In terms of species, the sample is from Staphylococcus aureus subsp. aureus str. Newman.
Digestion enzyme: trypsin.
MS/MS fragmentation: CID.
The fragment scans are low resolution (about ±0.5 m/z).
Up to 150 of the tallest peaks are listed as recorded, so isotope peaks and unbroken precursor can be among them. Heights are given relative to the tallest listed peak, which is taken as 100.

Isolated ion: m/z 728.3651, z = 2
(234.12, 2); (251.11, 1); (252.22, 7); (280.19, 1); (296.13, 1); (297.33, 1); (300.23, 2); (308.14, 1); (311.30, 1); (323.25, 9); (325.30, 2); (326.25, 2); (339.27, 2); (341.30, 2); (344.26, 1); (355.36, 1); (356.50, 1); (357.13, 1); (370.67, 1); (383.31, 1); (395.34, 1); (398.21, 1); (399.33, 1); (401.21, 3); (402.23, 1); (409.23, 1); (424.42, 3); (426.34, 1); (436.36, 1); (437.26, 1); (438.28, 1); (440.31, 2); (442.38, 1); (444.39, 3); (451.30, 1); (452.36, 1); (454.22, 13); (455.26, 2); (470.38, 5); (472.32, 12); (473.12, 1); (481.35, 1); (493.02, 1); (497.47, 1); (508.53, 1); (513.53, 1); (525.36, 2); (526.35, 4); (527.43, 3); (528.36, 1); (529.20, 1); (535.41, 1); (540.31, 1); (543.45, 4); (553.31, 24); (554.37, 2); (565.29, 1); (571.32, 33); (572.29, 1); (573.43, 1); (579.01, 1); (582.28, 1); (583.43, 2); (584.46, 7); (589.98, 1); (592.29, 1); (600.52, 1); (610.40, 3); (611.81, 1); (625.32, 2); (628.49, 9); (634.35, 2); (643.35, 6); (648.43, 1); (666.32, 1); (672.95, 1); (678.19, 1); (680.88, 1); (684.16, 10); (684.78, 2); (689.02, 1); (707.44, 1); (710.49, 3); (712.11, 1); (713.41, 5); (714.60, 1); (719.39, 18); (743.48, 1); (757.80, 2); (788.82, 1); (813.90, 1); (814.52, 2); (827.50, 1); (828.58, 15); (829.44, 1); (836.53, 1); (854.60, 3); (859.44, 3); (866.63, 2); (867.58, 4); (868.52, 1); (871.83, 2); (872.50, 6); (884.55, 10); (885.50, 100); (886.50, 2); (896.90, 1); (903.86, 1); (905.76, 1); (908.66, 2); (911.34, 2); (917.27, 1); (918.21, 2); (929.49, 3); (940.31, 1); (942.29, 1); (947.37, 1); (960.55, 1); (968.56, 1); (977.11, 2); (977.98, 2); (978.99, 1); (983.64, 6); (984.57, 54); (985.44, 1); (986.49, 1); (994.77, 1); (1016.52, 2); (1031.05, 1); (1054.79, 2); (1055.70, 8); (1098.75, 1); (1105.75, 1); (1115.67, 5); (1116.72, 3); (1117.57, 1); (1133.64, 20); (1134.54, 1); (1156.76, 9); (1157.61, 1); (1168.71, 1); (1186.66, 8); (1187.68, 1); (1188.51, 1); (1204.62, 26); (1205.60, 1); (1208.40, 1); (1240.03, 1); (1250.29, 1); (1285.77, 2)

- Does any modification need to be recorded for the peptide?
  Yes, modified as follows: a heavy SILAC label on K15.

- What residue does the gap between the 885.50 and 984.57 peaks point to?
  The gap amounts to 99.07; the matching residue is valine (V) at residue mass 99.07.

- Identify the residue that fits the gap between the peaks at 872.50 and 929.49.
  The gap is 56.99, which matches glycine (G), residue mass 57.02.

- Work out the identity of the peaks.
  * 252.22 = y2
* 300.23 = b3
* 323.25 = y3
* 401.21 = b4
* 402.23 = b4 M+1
* 444.39 = a5
* 454.22 = b5-H2O
* 470.38 = y4
* 472.32 = b5
* 473.12 = b5 M+1
* 527.43 = y5
* 528.36 = y5 M+1
* 543.45 = a6
* 553.31 = b6-H2O
* 554.37 = b6-H2O M+1
* 571.32 = b6
* 572.29 = b6 M+1
* 584.46 = y6
* 610.40 = b7-H2O
* 628.49 = b7
* 643.35 = y13(2+)
* 713.41 = y7
* 714.60 = y7 M+1
* 719.39 = precursor-H2O(2+)
* 828.58 = y8
* 829.44 = y8 M+1
* 854.60 = b9-H2O
* 867.58 = y9-H2O
* 872.50 = b9
* 885.50 = y9
* 886.50 = y9 M+1
* 929.49 = b10
* 984.57 = y10
* 985.44 = y10 M+1
* 1055.70 = y11
* 1115.67 = b12-H2O
* 1116.72 = b12-H2O M+1
* 1133.64 = b12
* 1134.54 = b12 M+1
* 1156.76 = y12
* 1157.61 = y12 M+1
* 1186.66 = b13-H2O
* 1187.68 = b13-H2O M+1
* 1204.62 = b13
* 1205.60 = b13 M+1

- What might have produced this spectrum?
  1. GLETAVGDEGGFAPK(+8), very strong

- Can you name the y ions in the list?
  y2, y3, y4, y5, y6, y7, y8, y9, y10, y11, y12 and y13.

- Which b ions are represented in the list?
  b3, b4, b5, b6, b7, b9, b10, b12 and b13.